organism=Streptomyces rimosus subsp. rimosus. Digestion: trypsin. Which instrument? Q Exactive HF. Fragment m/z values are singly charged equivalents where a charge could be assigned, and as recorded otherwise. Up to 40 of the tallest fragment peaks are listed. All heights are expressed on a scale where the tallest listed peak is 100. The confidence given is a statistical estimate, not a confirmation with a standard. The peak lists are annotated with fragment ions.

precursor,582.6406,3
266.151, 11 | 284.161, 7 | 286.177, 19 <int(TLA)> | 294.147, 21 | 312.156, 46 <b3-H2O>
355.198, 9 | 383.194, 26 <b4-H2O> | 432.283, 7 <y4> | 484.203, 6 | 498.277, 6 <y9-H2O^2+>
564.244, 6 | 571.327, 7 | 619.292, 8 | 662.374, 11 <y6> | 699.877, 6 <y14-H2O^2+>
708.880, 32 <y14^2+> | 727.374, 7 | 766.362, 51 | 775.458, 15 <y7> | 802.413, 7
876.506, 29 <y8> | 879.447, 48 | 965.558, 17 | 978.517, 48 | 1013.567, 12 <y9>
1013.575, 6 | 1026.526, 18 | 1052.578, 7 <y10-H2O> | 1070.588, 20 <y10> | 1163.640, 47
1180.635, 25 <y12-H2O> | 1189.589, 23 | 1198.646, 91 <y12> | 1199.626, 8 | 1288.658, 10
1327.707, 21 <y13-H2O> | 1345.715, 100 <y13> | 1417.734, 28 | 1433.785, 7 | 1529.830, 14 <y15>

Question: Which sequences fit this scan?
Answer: ESLAFGAGHTLTETLAK
Certainty: near certain
Other possibilities: none

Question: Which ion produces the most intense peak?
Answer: m/z 1345.715 is assigned as y13, that is, the last 13 residues (FGAGHTLTETLAK), charge 1+.

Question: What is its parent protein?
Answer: 1,2-epoxyphenylacetyl-CoA isomerase (paaG2, A0ABY3Z040), residues 218 to 234.

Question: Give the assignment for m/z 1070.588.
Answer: At m/z 1070.588: y10, corresponding to the last 10 residues (GHTLTETLAK), charge 1+.

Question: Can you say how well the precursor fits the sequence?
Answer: Calculation gives m/z 582.6405, hence an error of +0.2 ppm.